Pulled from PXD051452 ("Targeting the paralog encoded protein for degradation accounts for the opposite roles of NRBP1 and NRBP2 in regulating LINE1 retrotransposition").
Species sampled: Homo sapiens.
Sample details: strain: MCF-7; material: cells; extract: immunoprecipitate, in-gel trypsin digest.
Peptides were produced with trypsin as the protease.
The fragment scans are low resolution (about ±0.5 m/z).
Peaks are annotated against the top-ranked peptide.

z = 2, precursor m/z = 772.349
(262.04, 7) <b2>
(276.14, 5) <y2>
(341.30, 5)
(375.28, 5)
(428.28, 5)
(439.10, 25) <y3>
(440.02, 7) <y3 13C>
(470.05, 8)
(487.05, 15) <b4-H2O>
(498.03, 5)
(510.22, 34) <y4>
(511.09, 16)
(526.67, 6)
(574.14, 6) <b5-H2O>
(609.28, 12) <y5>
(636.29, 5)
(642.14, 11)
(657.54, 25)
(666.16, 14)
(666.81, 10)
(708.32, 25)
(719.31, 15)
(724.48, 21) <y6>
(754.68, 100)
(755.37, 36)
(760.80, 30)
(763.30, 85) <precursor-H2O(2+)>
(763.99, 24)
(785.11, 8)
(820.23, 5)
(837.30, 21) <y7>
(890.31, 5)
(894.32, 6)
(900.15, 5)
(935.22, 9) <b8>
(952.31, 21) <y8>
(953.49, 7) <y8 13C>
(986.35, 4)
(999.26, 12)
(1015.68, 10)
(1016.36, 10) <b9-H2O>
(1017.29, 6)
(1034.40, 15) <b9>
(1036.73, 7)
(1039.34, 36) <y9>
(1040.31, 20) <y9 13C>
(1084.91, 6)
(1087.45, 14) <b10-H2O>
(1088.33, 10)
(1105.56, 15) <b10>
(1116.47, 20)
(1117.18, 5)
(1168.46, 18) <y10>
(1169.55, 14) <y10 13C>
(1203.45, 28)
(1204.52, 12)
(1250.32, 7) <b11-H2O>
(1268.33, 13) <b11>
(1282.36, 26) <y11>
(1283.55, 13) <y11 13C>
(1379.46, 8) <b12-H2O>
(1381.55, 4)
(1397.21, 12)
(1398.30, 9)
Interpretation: AW[+3.9949]NESDLDVAYEK
P(correct): 90%
Modified residues: oxidation to kynurenine on W2
Molecular formula: C67H98N16O26
Intensity explained: 48%
Source protein: RelA-associated inhibitor (PPP1R13L, Q8WUF5)
Position in protein: 249-261
Organism: Homo sapiens